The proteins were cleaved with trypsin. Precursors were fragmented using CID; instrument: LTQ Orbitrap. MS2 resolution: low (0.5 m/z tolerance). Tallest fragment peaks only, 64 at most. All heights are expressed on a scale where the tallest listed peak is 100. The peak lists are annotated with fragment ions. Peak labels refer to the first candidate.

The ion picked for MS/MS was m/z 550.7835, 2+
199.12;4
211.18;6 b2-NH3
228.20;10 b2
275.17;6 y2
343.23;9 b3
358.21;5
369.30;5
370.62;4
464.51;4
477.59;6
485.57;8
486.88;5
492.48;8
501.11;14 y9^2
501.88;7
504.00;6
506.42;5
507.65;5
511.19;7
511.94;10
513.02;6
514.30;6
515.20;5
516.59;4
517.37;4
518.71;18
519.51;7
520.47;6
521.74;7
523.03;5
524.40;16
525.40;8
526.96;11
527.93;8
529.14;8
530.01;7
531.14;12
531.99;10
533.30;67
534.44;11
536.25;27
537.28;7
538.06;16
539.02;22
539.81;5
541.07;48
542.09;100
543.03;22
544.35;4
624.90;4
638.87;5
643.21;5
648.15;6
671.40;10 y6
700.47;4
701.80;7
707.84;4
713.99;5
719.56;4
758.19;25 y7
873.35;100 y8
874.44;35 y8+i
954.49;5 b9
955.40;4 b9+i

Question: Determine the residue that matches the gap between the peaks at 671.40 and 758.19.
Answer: For a gap of 86.79, the match is serine (S), with residue mass 87.03.

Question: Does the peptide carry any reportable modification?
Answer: No, none.

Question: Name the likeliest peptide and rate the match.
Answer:
#1 VQDSEPGLQK (99%)